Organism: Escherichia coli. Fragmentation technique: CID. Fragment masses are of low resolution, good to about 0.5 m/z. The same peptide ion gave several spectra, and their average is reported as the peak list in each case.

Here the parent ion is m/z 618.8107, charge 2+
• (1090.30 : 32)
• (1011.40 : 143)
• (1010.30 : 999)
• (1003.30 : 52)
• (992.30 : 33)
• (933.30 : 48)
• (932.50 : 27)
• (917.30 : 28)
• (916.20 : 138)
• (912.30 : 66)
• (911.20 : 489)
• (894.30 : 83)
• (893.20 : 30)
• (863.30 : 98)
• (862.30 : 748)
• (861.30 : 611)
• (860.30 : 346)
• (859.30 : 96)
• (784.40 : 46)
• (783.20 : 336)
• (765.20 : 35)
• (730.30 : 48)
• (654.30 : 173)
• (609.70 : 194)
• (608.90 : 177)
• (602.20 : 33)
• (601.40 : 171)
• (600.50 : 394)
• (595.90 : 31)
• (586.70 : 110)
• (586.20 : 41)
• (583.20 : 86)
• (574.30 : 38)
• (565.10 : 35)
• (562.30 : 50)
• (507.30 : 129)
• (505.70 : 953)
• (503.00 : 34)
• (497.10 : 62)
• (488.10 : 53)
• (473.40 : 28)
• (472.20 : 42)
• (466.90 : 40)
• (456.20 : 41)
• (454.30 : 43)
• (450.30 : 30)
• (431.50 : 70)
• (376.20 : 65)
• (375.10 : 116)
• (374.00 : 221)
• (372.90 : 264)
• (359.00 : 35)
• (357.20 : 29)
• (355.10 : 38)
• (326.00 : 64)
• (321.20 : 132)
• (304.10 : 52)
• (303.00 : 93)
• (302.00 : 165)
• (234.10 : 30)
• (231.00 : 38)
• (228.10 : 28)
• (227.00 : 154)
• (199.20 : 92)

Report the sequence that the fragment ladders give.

For the precursor at m/z 618.8107 in charge state 2+, the neutral mass is 1235.607 Da.

y ions read from the C-terminal end; the starting point is water plus a proton (19.018):
y2 234.10: +215.08 = a gap (could be K/Q + S, or N + T, in either order)
y3 321.20: +87.10 = S
y4 450.30: +129.10 = E
y5 507.30: +57.00 = G
y6 654.30: +147.00 = perhaps F, or M(+15.99)
y7 783.20: +128.90 = E
y8 911.20: +128.00 = K/Q
y9 1010.30: +99.10 = V
Mass difference, last y ion to MH+: 226.31 = a gap (could be E + P, or L/I + L/I, in either order)

Reading the b ions from the N-terminus, with a proton (1.007) as the start:
b2 227.00: +225.99 = a gap (could be E + P, or L/I + L/I, in either order)
b3 326.00: +99.00 = V
b4 454.30: +128.30 = K/Q
b5 583.20: +128.90 = E
b6 730.30: +147.10 = perhaps F, or M(+15.99)
b ion 916.20: +185.90 = a gap (could be W, or A + D, or E + G, or S + V, in either order)
b ion 1003.30: +87.10 = S
b ion 1090.30: +87.00 = S
(MH+ - H2O) less the final b ion: 128.30 = K/Q

So far the sequence reads (225.99 Da)V(K/Q)E(147.10 Da)GESS(K/Q), with masses in place of the unread parts.

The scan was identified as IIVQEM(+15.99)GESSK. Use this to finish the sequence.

II accounts for the 225.99 gap (calc. 226.168).
M(+15.99) accounts for the 147.10 gap (calc. 147.035).
Whole peptide: calculated 1235.607 Da, measured 1235.607.

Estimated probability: 0.99
Identified fragments:
ion	m/z
a2	199.20
b2	227.00
y2	234.10
y3	321.20
b3	326.00
y4	450.30
b4	454.30
y8(2+)	456.20
y9(2+)	505.70
y5	507.30
y10(2+)	562.30
b5-H2O	565.10
b5	583.20
p-H2O(2+)	609.70
y6	654.30
b6	730.30
y7-H2O	765.20
y7	783.20
y8-H2O	893.20
y8-NH3	894.30
y8	911.20
y8 13C	912.30
b8	916.20
b8 13C	917.30
y9-H2O	992.30
b9	1003.30
y9	1010.30
y9 13C	1011.40
b10	1090.30